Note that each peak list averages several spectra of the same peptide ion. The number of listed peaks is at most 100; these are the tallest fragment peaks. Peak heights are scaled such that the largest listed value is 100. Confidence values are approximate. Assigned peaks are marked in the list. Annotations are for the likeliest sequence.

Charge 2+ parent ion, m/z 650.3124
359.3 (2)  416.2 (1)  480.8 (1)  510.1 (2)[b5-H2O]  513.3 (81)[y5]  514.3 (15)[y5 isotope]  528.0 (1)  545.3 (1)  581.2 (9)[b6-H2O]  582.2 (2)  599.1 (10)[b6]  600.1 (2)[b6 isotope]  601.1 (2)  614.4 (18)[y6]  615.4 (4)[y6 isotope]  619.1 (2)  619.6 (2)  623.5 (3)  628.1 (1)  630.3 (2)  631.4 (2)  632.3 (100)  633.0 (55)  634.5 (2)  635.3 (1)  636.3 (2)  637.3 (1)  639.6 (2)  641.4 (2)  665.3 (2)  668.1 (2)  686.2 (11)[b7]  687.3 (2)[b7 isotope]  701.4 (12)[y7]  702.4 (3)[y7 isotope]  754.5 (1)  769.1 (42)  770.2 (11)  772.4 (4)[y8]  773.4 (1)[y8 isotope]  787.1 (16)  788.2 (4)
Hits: {"Q(-17.03)VESTASTPGPSR": 0.99}
Modifications: cyclisation to pyroglutamate on Q1; Theoretical neutral mass: 1298.6103 Da; Bonds covered: 4 of 12

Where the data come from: Material from Rattus norvegicus was analysed. Peptide fragmentation: CID. Fragment tolerance: 0.5 m/z.